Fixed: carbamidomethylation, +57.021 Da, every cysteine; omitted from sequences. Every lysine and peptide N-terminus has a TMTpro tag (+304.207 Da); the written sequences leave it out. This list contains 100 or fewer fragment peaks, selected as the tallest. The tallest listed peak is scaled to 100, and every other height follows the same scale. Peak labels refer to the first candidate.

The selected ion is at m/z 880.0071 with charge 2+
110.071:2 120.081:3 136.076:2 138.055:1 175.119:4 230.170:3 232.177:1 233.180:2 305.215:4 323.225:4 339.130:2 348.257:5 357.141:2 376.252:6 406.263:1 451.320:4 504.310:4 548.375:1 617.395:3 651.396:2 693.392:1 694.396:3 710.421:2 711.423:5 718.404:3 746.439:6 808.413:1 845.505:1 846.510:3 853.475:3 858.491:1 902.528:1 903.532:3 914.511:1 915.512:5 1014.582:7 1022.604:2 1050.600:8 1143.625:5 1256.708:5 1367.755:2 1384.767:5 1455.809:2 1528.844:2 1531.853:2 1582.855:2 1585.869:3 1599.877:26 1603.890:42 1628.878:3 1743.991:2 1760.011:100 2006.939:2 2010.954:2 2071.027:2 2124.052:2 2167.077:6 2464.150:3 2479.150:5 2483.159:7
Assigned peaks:
- y1, 175.119
- y6, 710.421
- y8, 914.511
- b1, 376.252
- b2, 504.310
- b3, 617.395
- b4, 746.439
- b5, 845.505
- b6, 902.528
- y6-NH3, 693.392
- a1, 348.257
- F immonium, 120.081
- whole tag, 305.215
Plausible peptides:
1) AQLEVGFPPVLER (fairly high)
Calculated mass: 1758.0001 Da; Bonds covered: 8 of 12; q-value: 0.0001; Protein: Coenzyme Q-binding protein COQ10 homolog B, mitochondrial (Coq10a, A0A0G2JYY6); Residues: 144-156; Taxon: Rattus norvegicus; Measured neutral mass: 1758.000 Da; Residues whose order the peaks leave open: P8-E12

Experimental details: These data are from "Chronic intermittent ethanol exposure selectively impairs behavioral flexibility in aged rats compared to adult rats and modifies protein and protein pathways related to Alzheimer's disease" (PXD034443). Sample origin: Rattus norvegicus. Conditions of this sample: material: hippocampus; time: aged (70 weeks old at start); tmt mix: ethanol gavage and water gavage rats; fraction: 3. The digesting enzyme was trypsin. MS instrument: Q Exactive HF.